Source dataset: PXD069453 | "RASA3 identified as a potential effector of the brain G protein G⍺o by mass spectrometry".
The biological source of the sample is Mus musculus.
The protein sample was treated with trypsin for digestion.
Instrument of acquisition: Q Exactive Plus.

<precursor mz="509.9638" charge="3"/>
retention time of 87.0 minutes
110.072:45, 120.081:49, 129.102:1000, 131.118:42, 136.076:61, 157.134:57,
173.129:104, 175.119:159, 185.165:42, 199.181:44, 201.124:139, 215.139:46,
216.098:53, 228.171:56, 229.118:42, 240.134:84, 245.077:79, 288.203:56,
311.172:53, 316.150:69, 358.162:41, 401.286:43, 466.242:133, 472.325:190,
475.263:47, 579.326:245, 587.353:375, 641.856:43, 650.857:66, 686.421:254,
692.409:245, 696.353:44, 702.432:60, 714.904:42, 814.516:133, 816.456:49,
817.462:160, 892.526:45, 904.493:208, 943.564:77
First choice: VKEDLEKVN(+0.98)AILR
Probability: 0.99
Calculated mass: 1526.8668 Da; Precursor error: +1.8 ppm; Share of listed intensity explained: 33%; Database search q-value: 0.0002; From protein: Ankyrin-2 (Ank2, Q8C8R3); Position in protein: 1522-1534; Protein's organism: Mus musculus; Residues the ladder does not order: E3-L5
Interpreted peaks:
175.119	y1
228.171	b2
288.203	y2
358.162	int. EDL
401.286	y3
472.325	y4
587.353	y5
641.856	y11-H2O²⁺
650.857	y11²⁺
686.421	y6
696.353	b6-H2O
714.904	y12²⁺
814.516	y7
943.564	y8